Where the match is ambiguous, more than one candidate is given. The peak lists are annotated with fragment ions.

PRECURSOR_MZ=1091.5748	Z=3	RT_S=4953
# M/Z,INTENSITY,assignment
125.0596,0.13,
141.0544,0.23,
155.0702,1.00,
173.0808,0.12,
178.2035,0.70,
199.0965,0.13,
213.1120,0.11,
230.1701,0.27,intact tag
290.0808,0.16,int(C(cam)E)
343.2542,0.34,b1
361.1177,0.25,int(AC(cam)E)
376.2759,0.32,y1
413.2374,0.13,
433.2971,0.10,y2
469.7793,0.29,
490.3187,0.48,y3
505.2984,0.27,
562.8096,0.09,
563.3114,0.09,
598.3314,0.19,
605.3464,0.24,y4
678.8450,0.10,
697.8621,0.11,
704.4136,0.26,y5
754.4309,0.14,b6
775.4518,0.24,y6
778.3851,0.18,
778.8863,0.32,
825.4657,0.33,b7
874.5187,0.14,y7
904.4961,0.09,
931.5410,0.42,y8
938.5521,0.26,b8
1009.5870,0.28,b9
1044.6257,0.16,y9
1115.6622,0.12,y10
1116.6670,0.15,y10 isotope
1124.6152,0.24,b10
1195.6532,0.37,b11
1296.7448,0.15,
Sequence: (tmt)-LPGEGAALADAC(cam)EAMVAVMAALGVAVDGGK(tmt), near certain
Formula: C135[13C]8H240N34[15N]2O44S3
Calculated mass: 3271.7020 Da
Bonds covered: 17 of 29
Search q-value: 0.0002
Protein's organism: Mus musculus
Measured neutral mass: 3271.703 Da

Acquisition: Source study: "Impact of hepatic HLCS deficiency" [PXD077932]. Sample origin: Mus musculus. Liver lysed in 8 M urea/TEAB, digested with LysC and trypsin, TMT 10-plex labelled, basic pH reverse-phase fractionation into 24 fractions, each run 2 h on Easy nLC 1200 with Orbitrap Fusion Lumos, HCD MS2. The sample: run type: fraction series; material: liver; genotype: Hlcs floxed; time: 24 h fasted; tmt mix: eGFP-injected control and iCre-injected Hlcs liver knockout; fraction: 12. Peptides were generated by digestion with trypsin. MS instrument: Orbitrap Fusion Lumos | fragmentation: HCD.